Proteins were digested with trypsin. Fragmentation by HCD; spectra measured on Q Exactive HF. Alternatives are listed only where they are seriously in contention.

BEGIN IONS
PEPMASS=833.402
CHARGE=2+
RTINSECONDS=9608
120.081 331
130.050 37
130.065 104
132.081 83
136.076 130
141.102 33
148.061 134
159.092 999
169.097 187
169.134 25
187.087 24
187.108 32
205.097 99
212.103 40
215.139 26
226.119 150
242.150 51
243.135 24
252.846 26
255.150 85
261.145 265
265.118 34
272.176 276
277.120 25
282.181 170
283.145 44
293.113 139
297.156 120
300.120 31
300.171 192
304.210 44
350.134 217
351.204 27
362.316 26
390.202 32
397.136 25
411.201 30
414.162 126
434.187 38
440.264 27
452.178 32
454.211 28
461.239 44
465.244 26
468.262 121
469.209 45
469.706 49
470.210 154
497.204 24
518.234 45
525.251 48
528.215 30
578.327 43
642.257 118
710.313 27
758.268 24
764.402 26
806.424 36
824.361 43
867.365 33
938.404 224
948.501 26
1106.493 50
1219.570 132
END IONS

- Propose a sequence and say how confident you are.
  #1 NPSDPMPQAPALWIE: secure

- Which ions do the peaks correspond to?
  130.05 is y1-H2O; 148.06 is y1; 159.09 is immonium W; 212.10 is b2; 243.14 is y2-H2O; 261.15 is y2; 282.18 is PAL internal; 297.16 is PQA internal; 300.12 is PSD internal; 397.14 is b4-NH3; 414.16 is b4; 454.21 is PMPQ internal; 465.24 is PQAPA internal; 468.26 is PALW internal; 525.25 is PMPQA internal; 528.22 is PSDPM internal; 578.33 is PQAPAL internal; 642.26 is b6; 867.37 is b8; 938.40 is b9; 1106.49 is b11; 1219.57 is b12

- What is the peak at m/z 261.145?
  Identity of m/z 261.145: y2 - the last 2 residues (IE), charge 1+.

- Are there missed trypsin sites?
  It has none.

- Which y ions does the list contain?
  y1 and y2.